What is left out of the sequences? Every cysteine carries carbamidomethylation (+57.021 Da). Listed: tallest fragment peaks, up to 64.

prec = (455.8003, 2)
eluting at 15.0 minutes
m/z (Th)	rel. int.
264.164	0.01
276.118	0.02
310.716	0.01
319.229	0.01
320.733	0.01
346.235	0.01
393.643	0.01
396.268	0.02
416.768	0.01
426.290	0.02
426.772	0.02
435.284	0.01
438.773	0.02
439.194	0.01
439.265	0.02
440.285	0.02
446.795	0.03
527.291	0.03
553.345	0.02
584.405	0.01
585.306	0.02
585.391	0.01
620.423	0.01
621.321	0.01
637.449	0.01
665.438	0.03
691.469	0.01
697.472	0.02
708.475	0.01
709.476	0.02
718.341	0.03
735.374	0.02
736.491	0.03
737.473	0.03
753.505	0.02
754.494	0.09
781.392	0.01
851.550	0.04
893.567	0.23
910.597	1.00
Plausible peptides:
1) RGLKPLAR: 90%
Modified residues: none
Monoisotopic mass: 909.5872 Da
Explained intensity: 63%
Bonds covered: 4 of 7
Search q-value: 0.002
Protein: Acetyl-CoA acetyltransferase (CCNA_00544, A0A0H3C5Q0)
Species: Caulobacter vibrioides
Neutral mass: 909.586 Da
Stretches of unproven order: L3-L6
Assignments:
| m/z | ion |
|---|---|
| 910.597 | parent+ |
| 754.494 | y7+ |
| 736.491 | b7+ |
| 665.438 | b6+ |
| 446.795 | parent-H2O++ |
| 737.473 | y7-NH3+ |
| 697.472 | y6+ |
| 439.265 | y4-NH3+ |
| 637.449 | a6+ |

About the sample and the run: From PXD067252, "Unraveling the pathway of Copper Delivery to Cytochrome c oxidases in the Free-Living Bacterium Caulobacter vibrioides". This one is from Caulobacter vibrioides NA1000. The sample: strain: NA1000; material: whole cells. Proteolysis: trypsin. Mass spectrometer used: timsTOF Pro.